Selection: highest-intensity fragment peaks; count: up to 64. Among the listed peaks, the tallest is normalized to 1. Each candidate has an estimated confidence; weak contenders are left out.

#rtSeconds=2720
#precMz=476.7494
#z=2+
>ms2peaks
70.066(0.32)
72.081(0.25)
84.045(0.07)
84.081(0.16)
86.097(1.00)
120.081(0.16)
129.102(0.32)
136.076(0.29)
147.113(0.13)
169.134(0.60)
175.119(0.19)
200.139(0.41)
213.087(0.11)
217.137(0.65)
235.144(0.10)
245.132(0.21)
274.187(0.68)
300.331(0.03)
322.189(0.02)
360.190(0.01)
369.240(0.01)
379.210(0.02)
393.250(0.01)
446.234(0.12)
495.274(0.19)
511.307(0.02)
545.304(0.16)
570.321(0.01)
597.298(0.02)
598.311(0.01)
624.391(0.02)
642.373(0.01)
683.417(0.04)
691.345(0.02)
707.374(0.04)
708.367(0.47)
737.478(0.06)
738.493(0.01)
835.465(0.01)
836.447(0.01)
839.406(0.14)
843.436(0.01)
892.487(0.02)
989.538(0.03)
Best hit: IMYVGDVR
Estimated probability: 99%
Calculated mass: 951.4848 Da | Precursor error: -0.6 ppm | Intensity explained: 58% | Backbone bonds with an ion: 6 of 7 | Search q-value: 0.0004 | Protein match: DNA (cytosine-5)-methyltransferase 3A (Dnmt3a, O88508) | Position in protein: 677-684 | Observed mass: 951.484 Da | Order taken from the database: G5-D6
Annotated peaks: [(175.119, "y1"), (274.187, "y2"), (446.234, "y4"), (545.304, "y5"), (708.367, "y6"), (839.406, "y7"), (245.132, "b2"), (691.345, "y6-NH3"), (217.137, "a2"), (72.081, "imm. V"), (86.097, "imm. L/I"), (136.076, "imm. Y")]
Another precursor seems to contribute: NLPDPGKAQDFVK, 3+, precursor 476.92. Ions: y1 147.113, y3 393.250, y6 707.374, y7 835.465, y8 892.487, y9 989.538

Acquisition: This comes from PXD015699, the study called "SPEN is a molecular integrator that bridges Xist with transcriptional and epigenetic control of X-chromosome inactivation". Source species: Mus musculus. Sample details: material: nuclear extract; extract: GFP-trap immunoprecipitate. Digestion was done with trypsin. Recorded with HCD fragmentation (instrument: Q Exactive HF-X).